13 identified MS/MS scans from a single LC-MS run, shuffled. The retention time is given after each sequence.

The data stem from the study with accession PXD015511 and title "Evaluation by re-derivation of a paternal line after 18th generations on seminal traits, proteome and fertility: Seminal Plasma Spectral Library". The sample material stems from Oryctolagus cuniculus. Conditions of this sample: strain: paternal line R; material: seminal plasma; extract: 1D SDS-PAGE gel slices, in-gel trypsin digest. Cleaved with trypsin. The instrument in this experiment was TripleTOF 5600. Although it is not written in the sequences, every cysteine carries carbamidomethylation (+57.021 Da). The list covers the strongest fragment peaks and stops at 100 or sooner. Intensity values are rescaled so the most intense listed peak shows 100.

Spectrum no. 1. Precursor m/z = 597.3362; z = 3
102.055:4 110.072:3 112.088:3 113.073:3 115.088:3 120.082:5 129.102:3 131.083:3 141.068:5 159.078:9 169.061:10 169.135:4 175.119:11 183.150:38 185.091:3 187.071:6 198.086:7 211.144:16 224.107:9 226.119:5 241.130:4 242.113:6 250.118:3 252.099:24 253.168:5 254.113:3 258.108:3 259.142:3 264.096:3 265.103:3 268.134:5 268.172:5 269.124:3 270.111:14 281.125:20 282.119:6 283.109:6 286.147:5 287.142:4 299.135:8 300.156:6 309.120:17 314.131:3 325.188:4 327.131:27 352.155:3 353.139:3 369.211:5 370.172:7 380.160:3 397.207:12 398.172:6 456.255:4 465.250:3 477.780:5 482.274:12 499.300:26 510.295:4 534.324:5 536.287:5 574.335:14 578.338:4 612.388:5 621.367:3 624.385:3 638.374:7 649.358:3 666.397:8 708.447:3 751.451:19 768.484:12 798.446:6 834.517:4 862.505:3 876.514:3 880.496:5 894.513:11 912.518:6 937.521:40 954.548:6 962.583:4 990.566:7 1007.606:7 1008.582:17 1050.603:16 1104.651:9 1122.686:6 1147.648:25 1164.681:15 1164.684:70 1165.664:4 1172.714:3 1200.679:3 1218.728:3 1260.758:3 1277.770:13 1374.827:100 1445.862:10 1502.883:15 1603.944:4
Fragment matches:
175.119 → y1
499.300 → y4
768.484 → y6
954.548 → y8
477.780 → y8²⁺
534.324 → y9²⁺
1164.684 → y10
1277.770 → y11
1374.827 → y12
1445.862 → y13
1502.883 → y14
1603.944 → y15
187.071 → b2
482.274 → y4-NH3
638.374 → y5-NH3
751.451 → y6-NH3
880.496 → y7-NH3
937.521 → y8-NH3
1050.603 → y9-NH3
574.335 → y10-NH3²⁺
169.061 → b2-H2O
270.111 → b3-H2O
327.131 → b4-H2O
398.172 → b5-H2O
102.055 → a1
159.078 → a2
183.150 → int. PL-CO
211.144 → int. PL
226.119 → int. GAP
300.156 → int. IGE
325.188 → int. PVQ
397.207 → int. PIGE
456.255 → int. GELR
510.295 → int. PIGEL
666.397 → int. PIGELR
112.088 → Imm-R-NH3
Top hit: EGTGAPLPIGELRPVQR
Match probability: 99%
Elution time: 32.8 minutes

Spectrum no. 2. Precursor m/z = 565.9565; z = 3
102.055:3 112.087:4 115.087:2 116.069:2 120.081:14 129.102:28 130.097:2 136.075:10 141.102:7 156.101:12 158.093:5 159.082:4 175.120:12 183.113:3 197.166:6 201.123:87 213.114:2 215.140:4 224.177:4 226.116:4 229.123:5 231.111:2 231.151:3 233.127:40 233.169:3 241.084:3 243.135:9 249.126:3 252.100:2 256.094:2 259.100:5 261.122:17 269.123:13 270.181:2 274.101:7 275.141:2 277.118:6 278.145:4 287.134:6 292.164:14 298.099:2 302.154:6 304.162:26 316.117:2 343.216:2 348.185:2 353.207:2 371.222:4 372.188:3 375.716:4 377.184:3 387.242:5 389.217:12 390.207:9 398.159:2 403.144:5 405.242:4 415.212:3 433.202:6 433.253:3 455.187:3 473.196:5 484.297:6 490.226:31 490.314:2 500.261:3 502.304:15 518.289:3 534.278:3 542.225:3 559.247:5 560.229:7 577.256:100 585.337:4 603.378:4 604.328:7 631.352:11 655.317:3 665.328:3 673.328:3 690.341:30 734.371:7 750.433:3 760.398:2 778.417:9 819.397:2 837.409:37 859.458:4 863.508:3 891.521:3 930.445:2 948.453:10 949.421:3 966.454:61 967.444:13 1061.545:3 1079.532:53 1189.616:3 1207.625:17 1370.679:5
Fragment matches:
175.120 → y1
304.162 → y2
433.202 → y3
490.226 → y4
577.256 → y5
690.341 → y6
837.409 → y7
966.454 → y8
1079.532 → y9
1207.625 → y10
604.328 → y10²⁺
1370.679 → y11
734.371 → y12²⁺
859.458 → b7
158.093 → y1-NH3
287.134 → y2-NH3
473.196 → y4-NH3
559.247 → y5-H2O
560.229 → y5-NH3
673.328 → y6-NH3
819.397 → y7-H2O
948.453 → y8-H2O
949.421 → y8-NH3
1061.545 → y9-H2O
1189.616 → b10-NH3
201.123 → a2
215.140 → int. IE-CO
233.127 → int. PY-CO
243.135 → int. IE
256.094 → int. SGE-H2O
261.122 → int. PY
274.101 → int. SGE
277.118 → int. EF
292.164 → int. YK
389.217 → int. PYK
403.144 → int. SGEE
502.304 → int. IPYK
778.417 → int. PYKIEF
102.055 → Imm-E
112.087 → Imm-R-NH3
120.081 → Imm-F
136.075 → Imm-Y
Top hit: DIPYKIEFLSGEER
Match probability: 99%
Elution time: 39.4 minutes

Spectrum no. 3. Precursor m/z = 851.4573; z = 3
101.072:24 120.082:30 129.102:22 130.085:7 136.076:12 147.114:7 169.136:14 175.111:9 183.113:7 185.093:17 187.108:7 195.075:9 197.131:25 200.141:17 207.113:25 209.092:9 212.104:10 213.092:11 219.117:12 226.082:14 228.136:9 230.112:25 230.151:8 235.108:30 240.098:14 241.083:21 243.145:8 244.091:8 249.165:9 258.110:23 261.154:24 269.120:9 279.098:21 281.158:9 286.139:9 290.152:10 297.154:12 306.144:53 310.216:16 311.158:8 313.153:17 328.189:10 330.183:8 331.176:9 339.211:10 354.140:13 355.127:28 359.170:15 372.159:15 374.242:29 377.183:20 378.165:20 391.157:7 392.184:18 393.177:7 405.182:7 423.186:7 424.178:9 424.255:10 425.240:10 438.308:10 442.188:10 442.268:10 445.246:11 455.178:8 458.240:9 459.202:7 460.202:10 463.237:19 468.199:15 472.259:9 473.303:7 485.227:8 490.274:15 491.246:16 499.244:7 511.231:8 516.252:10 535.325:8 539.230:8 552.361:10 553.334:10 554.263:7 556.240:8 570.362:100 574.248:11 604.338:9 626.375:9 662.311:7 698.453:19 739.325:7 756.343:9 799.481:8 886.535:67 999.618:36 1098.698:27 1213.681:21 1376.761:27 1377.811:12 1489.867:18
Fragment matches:
147.114 → y1
261.154 → y2
374.242 → y3
473.303 → y4
570.362 → y5
698.453 → y6
886.535 → y8
999.618 → y9
1098.698 → y10
1376.761 → y12
1489.867 → y13
460.202 → b4
574.248 → b5
129.102 → y1-H2O
130.085 → y1-NH3
243.145 → y2-H2O
553.334 → y5-NH3
185.093 → b2-H2O
313.153 → b3-H2O
442.188 → b4-H2O
556.240 → b5-H2O
756.343 → b7-H2O
175.111 → a2
290.152 → int. FAA
306.144 → int. SFA
328.189 → int. DVL
377.183 → int. SFAA
378.165 → int. YDV
392.184 → int. LYD
424.255 → int. PVLN
438.308 → int. KPVL
491.246 → int. LYDV
101.072 → Imm-Q
120.082 → Imm-F
136.076 → Imm-Y
Top hit: TTQENISFAALYDVLSTKPVLNK
Match probability: 99%
Elution time: 54.0 minutes

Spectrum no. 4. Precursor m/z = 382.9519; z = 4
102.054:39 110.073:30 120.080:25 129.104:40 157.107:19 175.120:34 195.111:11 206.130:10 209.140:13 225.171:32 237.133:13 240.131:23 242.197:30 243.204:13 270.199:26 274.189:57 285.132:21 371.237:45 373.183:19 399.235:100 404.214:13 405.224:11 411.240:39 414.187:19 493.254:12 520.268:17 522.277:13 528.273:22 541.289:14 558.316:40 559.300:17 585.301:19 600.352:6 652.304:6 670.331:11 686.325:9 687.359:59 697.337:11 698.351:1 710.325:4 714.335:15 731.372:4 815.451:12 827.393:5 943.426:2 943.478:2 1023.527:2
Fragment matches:
175.120 → y1
274.189 → y2
411.240 → y3
206.130 → y3²⁺
558.316 → y4
687.359 → y5
815.451 → y6
399.235 → b3
528.273 → b4
585.301 → b5
714.335 → b6
157.107 → y1-H2O
541.289 → y4-NH3
670.331 → y5-NH3
242.197 → a2
371.237 → a3
209.140 → int. HV-CO
237.133 → int. HV
102.054 → Imm-E
110.073 → Imm-H
120.080 → Imm-F
Top hit: RIEEGEKEFHVR
Match probability: 99%
Elution time: 15.7 minutes

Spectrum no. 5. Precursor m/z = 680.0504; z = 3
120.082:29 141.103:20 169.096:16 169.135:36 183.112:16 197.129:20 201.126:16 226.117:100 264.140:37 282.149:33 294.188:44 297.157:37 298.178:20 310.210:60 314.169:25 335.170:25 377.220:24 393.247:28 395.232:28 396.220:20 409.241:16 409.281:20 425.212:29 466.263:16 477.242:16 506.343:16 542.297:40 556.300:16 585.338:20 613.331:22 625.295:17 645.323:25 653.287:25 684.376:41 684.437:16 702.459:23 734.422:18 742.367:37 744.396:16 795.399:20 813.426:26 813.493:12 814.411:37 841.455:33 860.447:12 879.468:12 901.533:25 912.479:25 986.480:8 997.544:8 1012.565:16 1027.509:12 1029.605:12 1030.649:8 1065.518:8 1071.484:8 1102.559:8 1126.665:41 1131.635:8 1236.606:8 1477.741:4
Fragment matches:
393.247 → y3
197.129 → y3²⁺
506.343 → y4
702.459 → y6
901.533 → y8
1029.605 → y9
1126.665 → y10
169.096 → b2
466.263 → b5
613.331 → b6
684.376 → b7
813.426 → b8
912.479 → b9
813.493 → y7-NH3
1012.565 → y9-NH3
335.170 → b4-H2O
795.399 → b8-H2O
141.103 → a2
585.338 → a6
297.157 → int. PQA
298.178 → int. PSI
310.210 → int. PVL
396.220 → int. VPQA
409.281 → int. PVLV
425.212 → int. PQAQ
542.297 → int. PPSIF
645.323 → int. PSIFAE
120.082 → Imm-F
Top hit: APPSIFAEVPQAQPVLVFK
Match probability: 99%
Elution time: 51.1 minutes

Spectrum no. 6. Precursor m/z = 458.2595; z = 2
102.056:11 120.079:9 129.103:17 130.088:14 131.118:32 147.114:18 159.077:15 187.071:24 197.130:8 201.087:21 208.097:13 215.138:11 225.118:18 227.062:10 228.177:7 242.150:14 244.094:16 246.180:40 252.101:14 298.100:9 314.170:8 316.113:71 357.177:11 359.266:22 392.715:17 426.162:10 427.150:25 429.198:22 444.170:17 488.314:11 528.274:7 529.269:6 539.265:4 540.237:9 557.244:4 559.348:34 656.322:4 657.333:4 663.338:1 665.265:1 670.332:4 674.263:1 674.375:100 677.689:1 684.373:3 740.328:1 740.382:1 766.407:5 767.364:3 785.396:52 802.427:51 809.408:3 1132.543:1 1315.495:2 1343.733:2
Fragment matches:
147.114 → y1
246.180 → y2
359.266 → y3
488.314 → y4
559.348 → y5
674.375 → y6
802.427 → y7
242.150 → b2
357.177 → b3
670.332 → b6
129.103 → y1-H2O
130.088 → y1-NH3
657.333 → y6-NH3
785.396 → y7-NH3
392.715 → y7-H2O²⁺
540.237 → b5-NH3
159.077 → int. DA-CO
187.071 → int. DA
201.087 → int. AE
244.094 → int. QD
314.170 → int. AEI
316.113 → int. DAE
429.198 → int. DAEI
444.170 → int. QDAE
102.056 → Imm-E
Top hit: LQDAEIVK
Match probability: 99%
Elution time: 17.9 minutes

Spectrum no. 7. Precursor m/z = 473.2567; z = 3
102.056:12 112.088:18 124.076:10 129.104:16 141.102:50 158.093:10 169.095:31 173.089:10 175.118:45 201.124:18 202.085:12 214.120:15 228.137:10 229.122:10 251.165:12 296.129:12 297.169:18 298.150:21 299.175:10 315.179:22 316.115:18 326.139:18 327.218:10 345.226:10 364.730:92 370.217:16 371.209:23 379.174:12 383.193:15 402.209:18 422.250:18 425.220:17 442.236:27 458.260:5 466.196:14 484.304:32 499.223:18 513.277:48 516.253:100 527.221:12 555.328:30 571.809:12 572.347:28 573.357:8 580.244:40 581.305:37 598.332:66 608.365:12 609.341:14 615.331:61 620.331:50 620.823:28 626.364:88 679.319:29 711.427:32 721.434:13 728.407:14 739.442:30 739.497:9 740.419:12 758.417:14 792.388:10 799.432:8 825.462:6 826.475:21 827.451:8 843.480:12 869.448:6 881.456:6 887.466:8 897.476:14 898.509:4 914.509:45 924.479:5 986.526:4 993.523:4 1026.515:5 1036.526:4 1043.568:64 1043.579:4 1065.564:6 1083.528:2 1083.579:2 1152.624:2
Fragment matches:
175.118 → y1
379.174 → y3
580.244 → y5
679.319 → y6
792.388 → y7
581.305 → y11²⁺
371.209 → b3
442.236 → b4
555.328 → b5
626.364 → b6
739.442 → b7
158.093 → y1-NH3
315.179 → y3-CH4SO
402.209 → y4-CH4SO
516.253 → y5-CH4SO
728.407 → y7-CH4SO
425.220 → b4-NH3
609.341 → b6-NH3
721.434 → b7-H2O
112.088 → Imm-R-NH3
Top hit: KQNALAIVNSGM(+15.99)R
Match probability: 99%
Elution time: 21.3 minutes

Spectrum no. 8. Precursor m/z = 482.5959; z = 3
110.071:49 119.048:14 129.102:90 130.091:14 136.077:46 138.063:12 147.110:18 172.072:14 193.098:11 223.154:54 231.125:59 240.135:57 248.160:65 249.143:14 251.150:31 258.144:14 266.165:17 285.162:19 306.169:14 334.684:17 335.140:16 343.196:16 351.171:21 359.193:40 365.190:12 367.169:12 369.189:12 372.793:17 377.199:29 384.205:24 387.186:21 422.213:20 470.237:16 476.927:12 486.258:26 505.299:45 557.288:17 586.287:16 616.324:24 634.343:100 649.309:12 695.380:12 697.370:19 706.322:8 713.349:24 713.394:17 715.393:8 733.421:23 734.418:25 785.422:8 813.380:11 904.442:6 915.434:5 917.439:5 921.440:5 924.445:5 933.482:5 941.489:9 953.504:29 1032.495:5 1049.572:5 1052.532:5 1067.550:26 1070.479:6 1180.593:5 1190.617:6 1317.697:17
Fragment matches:
248.160 → y2
377.199 → y3
505.299 → y4
634.343 → y5
733.421 → y6
953.504 → y8
1067.550 → y9
1317.697 → y11
266.165 → b2
941.489 → b8
129.102 → y1-H2O
359.193 → y3-H2O
616.324 → y5-H2O
715.393 → y6-H2O
695.380 → b6-H2O
924.445 → b8-NH3
1052.532 → b9-NH3
1180.593 → b10-H2O
476.927 → p-NH3³⁺
335.140 → int. NGY
486.258 → int. VEKE
110.071 → Imm-H
136.077 → Imm-Y
Top hit: KHINGYVEKETK
Match probability: 99%
Elution time: 9.3 minutes

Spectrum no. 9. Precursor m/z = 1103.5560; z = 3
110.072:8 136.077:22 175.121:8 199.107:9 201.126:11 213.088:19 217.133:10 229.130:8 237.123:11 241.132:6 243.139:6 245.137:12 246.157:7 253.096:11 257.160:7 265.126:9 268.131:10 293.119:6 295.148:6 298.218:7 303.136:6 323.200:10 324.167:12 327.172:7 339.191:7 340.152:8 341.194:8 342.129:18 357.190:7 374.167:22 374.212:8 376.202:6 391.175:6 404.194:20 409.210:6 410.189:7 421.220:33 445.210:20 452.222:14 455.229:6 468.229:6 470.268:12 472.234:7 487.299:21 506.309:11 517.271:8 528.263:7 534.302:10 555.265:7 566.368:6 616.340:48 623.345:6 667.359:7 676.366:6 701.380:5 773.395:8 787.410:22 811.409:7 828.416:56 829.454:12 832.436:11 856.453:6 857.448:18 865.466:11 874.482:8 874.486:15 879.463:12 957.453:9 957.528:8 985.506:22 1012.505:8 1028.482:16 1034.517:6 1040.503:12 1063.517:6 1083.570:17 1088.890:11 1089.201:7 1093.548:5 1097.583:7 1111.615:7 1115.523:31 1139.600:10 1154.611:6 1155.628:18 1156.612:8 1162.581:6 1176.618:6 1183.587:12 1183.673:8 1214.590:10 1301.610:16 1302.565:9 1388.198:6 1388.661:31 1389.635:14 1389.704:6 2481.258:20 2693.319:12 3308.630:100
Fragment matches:
175.121 → y1
246.157 → y2
374.212 → y3
487.299 → y4
616.340 → y5
828.416 → y7
957.453 → y8
1028.482 → y9
1115.523 → y10
1214.590 → y11
1301.610 → y12
1388.661 → y13
1388.198 → y25²⁺
421.220 → b3
534.302 → b4
874.486 → b7
787.410 → b13²⁺
879.463 → b15²⁺
1097.583 → b19²⁺
1176.618 → b21²⁺
2481.258 → b22
2693.319 → b24
229.130 → y2-NH3
357.190 → y3-NH3
470.268 → y4-NH3
811.409 → y7-NH3
404.194 → b3-NH3
517.271 → b4-NH3
857.448 → b7-NH3
985.506 → b8-NH3
237.123 → a2
506.309 → a4
3308.630 → p
199.107 → int. PT
213.088 → int. PD
341.194 → int. PSR
342.129 → int. EPD
374.167 → int. PFE
445.210 → int. PFEA
136.077 → Imm-Y
Top hit: YTRIPSRQPTPFEALYSSVSAEPDELQAR
Match probability: 99%
Elution time: 43.0 minutes

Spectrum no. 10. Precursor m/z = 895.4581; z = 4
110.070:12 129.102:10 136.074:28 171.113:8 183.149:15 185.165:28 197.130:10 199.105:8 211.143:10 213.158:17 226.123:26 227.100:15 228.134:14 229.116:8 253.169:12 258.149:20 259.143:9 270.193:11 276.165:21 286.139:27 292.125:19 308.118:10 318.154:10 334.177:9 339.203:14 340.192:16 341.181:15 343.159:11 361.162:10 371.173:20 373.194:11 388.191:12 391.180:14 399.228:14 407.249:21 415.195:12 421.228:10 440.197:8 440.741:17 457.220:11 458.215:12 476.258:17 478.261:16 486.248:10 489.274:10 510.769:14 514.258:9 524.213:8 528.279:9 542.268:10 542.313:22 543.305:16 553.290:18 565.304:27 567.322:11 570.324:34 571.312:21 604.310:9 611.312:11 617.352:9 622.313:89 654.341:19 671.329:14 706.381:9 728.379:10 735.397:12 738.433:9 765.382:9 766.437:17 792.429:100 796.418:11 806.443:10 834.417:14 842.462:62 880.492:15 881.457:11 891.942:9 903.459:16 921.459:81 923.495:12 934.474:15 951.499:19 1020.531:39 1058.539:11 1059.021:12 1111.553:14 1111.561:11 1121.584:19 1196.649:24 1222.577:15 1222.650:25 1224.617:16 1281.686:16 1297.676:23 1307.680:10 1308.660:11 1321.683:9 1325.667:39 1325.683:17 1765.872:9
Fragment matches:
276.165 → y2
478.261 → y4
565.304 → y5
622.313 → y6
735.397 → y7
792.429 → y8
921.459 → y9
1020.531 → y10
510.769 → y10²⁺
1121.584 → y11
1222.650 → y12
1321.683 → y13
270.193 → b2
407.249 → b3
570.324 → b4
766.437 → b6
880.492 → b7
440.741 → b7²⁺
951.499 → b8
476.258 → b8²⁺
1111.553 → b9
1224.617 → b10
1325.683 → b11
891.942 → b15²⁺
1058.539 → b18²⁺
259.143 → y2-NH3
604.310 → y6-H2O
903.459 → y9-H2O
253.169 → b2-NH3
553.290 → b4-NH3
934.474 → b8-NH3
1307.680 → b11-H2O
1308.660 → b11-NH3
654.341 → b11-H2O²⁺
1765.872 → b15-NH3
1297.676 → a11
171.113 → int. AV
183.149 → int. PI-CO
197.130 → int. PV
211.143 → int. PI
228.134 → int. GIG
229.116 → int. VE
286.139 → int. VEG
334.177 → int. LYG
371.173 → int. PIC
391.180 → int. STTT
524.213 → int. CSLY
110.070 → Imm-H
136.074 → Imm-Y
Top hit: IRHYPVNACLTPICSLYGAAVTTVEGIGSTTTR
Match probability: 99%
Elution time: 54.9 minutes

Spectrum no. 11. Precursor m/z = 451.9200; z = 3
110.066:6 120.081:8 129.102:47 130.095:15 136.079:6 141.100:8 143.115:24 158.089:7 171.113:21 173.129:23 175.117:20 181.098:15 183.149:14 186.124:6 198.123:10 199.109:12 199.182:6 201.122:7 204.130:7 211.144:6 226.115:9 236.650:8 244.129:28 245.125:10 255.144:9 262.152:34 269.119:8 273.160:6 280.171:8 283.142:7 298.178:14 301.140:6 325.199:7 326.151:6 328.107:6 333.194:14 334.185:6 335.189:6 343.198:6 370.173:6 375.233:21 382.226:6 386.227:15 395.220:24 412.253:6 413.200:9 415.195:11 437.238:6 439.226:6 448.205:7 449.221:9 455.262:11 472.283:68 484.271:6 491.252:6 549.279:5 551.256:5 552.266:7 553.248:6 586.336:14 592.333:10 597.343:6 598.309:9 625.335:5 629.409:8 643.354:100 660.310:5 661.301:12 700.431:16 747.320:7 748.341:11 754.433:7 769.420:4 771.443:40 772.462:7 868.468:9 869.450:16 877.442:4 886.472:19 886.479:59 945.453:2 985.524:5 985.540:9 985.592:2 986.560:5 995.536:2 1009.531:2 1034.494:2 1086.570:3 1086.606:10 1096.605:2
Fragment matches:
175.117 → y1
262.152 → y2
375.233 → y3
472.283 → y4
236.650 → y4²⁺
586.336 → y5
643.354 → y6
771.443 → y7
386.227 → y7²⁺
886.472 → y8
985.540 → y9
1086.606 → y10
592.333 → y11²⁺
395.220 → y11³⁺
171.113 → b2
245.125 → y2-NH3
455.262 → y4-NH3
625.335 → y6-H2O
754.433 → y7-NH3
868.468 → y8-H2O
869.450 → y8-NH3
484.271 → y9-H2O²⁺
143.115 → a2
173.129 → int. TV-CO
181.098 → int. PT-H2O
183.149 → int. LP-CO
186.124 → int. KG
199.109 → int. PT
201.122 → int. TV
211.144 → int. LP
244.129 → int. DK
298.178 → int. PTV
343.198 → int. VDK
413.200 → int. PTVD
415.195 → int. DKGN
Top hit: GLPTVDKGNPISR
Match probability: 99%
Elution time: 23.5 minutes

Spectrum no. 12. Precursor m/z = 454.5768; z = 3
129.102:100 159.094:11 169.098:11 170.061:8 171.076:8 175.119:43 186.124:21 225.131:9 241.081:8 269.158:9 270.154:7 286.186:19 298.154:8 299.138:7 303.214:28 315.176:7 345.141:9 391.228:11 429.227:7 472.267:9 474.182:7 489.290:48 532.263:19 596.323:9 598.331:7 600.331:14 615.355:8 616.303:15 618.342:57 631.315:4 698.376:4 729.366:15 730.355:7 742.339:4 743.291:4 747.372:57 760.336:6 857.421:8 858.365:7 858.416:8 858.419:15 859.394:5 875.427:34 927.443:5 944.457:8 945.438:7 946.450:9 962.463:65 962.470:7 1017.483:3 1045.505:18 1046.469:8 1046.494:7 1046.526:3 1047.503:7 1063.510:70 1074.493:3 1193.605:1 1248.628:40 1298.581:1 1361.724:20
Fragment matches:
175.119 → y1
303.214 → y2
489.290 → y3
618.342 → y4
747.372 → y5
875.427 → y6
962.470 → y7
1063.510 → y8
532.263 → y8²⁺
1248.628 → y10
615.355 → b6
286.186 → y2-NH3
472.267 → y3-NH3
600.331 → y4-H2O
729.366 → y5-H2O
730.355 → y5-NH3
857.421 → y6-H2O
858.416 → y6-NH3
944.457 → y7-H2O
945.438 → y7-NH3
1045.505 → y8-H2O
1046.494 → y8-NH3
616.303 → y10-NH3²⁺
598.331 → b6-NH3
1361.724 → p
186.124 → int. GK
345.141 → int. SQE
474.182 → int. SQEE
159.094 → Imm-W
1047.503 → y8-NH3 M+1
Top hit: LGKTSQEEWKR
Match probability: 99%
Elution time: 11.8 minutes

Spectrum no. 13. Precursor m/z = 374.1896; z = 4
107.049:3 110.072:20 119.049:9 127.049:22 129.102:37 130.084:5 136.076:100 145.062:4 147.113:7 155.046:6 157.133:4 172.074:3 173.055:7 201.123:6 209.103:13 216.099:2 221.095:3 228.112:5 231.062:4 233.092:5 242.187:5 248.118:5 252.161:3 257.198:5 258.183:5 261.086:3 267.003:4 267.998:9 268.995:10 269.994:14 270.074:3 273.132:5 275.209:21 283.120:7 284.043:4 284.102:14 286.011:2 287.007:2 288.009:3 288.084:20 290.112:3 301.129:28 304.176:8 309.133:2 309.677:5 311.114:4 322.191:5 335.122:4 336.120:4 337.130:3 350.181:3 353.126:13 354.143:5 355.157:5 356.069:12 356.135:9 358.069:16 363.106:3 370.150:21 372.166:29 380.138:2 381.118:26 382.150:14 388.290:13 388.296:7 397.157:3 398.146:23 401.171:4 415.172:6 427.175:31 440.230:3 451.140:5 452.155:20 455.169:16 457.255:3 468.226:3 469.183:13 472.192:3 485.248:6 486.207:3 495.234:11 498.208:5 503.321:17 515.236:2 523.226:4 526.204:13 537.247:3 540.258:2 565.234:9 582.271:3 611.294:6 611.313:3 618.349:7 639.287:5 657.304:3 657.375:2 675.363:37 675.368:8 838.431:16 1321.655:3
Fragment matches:
147.113 → y1
275.209 → y2
388.290 → y3
503.321 → y4
252.161 → y4²⁺
618.349 → y5
309.677 → y5²⁺
675.368 → y6
838.431 → y7
172.074 → b2
472.192 → b4
129.102 → y1-H2O
257.198 → y2-H2O
258.183 → y2-NH3
155.046 → b2-NH3
455.169 → b4-NH3
526.204 → b5-NH3
639.287 → b6-NH3
288.084 → int. GDD
336.120 → int. YGD
372.166 → int. YHA
415.172 → int. NYH
485.248 → int. YHAL
486.207 → int. NYHA
110.072 → Imm-H
136.076 → Imm-Y
Top hit: GNYHALYGDDLKK
Match probability: 99%
Elution time: 18.9 minutes